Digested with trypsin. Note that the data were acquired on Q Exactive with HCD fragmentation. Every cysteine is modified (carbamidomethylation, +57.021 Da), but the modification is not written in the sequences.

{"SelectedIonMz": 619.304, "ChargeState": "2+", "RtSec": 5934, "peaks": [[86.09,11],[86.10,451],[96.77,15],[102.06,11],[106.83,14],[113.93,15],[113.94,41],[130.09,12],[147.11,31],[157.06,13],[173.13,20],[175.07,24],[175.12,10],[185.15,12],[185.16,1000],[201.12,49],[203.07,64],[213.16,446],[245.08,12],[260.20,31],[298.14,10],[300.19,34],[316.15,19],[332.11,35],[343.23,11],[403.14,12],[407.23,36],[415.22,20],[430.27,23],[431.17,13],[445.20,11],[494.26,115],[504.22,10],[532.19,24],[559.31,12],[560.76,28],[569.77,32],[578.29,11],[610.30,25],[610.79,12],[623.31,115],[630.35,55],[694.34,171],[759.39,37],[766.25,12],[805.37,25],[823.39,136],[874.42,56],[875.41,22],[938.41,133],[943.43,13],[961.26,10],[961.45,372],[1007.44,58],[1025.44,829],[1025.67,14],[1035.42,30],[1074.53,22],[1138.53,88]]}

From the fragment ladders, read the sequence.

Converting the precursor at m/z 619.304 (2+) to neutral mass gives 1236.593 Da.

y series, C-terminal residue first, counted from water plus a proton (19.018):
y1 147.11: +128.09 = K
y2 260.20: +113.09 = L/I
y3 407.23: +147.03 = M(+15.99)
y ion 694.34: +287.11 = a gap (could be T + W, in either order)
y ion 823.39: +129.05 = E
y ion 938.41: +115.02 = D
y ion 1025.44: +87.03 = S
y ion 1138.53: +113.09 = L/I
From: last y ion; to: whole peptide (MH+); difference: 99.07 = V

With a proton (1.007) as the starting point, the b ladder from the N-terminus reads:
b2 213.16: +212.15 = a gap (could be L/I + V, in either order)
b3 300.19: +87.03 = S
b4 415.22: +115.03 = D

What the steps support is VLSDE<287.11>M[Oxidation]LK; they leave the rest open. Mass does not tell L from I, so L stands for either.

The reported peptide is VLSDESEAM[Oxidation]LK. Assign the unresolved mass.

The gap of 287.11 is SEA, calculated 287.112.
The whole peptide comes to 1236.591 Da, against 1236.593 measured.

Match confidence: 99%
Peaks accounted for: 147.11 = y1; 260.20 = y2; 407.23 = y3; 694.34 = y6; 823.39 = y7; 938.41 = y8; 1025.44 = y9; 1138.53 = y10; 569.77 = y10^2+; 213.16 = b2; 300.19 = b3; 415.22 = b4; 130.09 = y1-NH3; 343.23 = y3-CH4SO; 630.35 = y6-CH4SO; 759.39 = y7-CH4SO; 805.37 = y7-H2O; 874.42 = y8-CH4SO; 961.45 = y9-CH4SO; 1007.44 = y9-H2O; 504.22 = y9-H2O^2+; 1074.53 = y10-CH4SO; 560.76 = y10-H2O^2+; 185.16 = a2; 610.30 = prec-H2O^2+; 610.79 = prec-NH3^2+; 173.13 = int LS-CO; 175.07 = int SD-CO; 201.12 = int LS; 203.07 = int SD; 245.08 = int DE; 298.14 = int LSD-H2O; 316.15 = int LSD; 332.11 = int SDE; 445.20 = int LSDE; 86.10 = imm(L/I); 102.06 = imm(E)